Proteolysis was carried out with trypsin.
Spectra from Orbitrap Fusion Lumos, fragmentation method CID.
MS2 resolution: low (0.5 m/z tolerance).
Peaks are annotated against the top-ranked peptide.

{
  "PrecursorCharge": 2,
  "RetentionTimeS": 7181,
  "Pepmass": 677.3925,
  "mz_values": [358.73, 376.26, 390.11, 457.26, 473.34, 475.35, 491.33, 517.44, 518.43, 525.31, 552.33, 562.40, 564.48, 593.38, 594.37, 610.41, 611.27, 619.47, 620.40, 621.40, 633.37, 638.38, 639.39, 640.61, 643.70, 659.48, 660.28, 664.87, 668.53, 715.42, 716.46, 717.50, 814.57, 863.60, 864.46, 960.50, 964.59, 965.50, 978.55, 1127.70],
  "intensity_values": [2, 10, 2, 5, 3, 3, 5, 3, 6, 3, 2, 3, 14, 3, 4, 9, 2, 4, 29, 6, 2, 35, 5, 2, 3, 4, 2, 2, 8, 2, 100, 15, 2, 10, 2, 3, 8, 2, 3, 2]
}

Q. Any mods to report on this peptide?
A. Yes, this peptide has a TMT 6/10/11-plex tag on K9.

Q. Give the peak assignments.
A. 376.26 -> y1 +K[TMT6plex], 562.40 -> y2 +W, 619.47 -> y3 +G, 716.46 -> y4 +P, 358.73 -> y4++, 863.60 -> y5 +F, 964.59 -> y6 +T, 1127.70 -> y7 +Y, 564.48 -> y7++, 491.33 -> b4, 638.38 -> b5 +F, 978.55 -> b8 +PGW, 473.34 -> b4-H2O, 620.40 -> b5-H2O, 960.50 -> b8-H2O, 610.41 -> a5, 668.53 -> parent-H2O++, 621.40 -> b5-H2O 13C, 639.39 -> b5 13C, 717.50 -> y4 13C, 864.46 -> y5 13C, 965.50 -> y6 13C

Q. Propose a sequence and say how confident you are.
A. {"LLYTFPGWK[TMT6plex]": 0.99}

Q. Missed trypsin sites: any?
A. None present.

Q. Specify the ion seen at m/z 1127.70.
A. The ion y7 gives the peak at m/z 1127.70; it corresponds to the last 7 residues (YTFPGWK), charge 1+.